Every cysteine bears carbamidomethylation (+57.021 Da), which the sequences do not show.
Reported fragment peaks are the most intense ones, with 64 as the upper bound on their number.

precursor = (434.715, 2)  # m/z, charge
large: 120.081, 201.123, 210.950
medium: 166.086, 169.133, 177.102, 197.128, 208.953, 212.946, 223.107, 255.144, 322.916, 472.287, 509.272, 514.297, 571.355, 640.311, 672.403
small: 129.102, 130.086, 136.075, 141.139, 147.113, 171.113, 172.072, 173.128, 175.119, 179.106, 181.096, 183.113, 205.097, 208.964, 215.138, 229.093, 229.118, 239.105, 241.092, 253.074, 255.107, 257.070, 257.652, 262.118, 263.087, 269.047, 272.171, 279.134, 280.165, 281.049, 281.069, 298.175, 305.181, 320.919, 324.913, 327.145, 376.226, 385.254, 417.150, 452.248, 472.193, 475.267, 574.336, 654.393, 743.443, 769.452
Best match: DLMGFGTK
P(correct): 0.80
Fragment ions: 120.081 [immonium F], 129.102 [y1-H2O], 130.086 [y1-NH3], 147.113 [y1], 201.123 [a2], 229.118 [b2], 262.118 [int GFG], 305.181 [y3], 452.248 [y4], 509.272 [y5], 640.311 [y6]

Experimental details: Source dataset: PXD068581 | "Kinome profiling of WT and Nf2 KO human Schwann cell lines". Sample from Homo sapiens. Enzyme: trypsin. Instrument and fragmentation method: Q Exactive HF, HCD.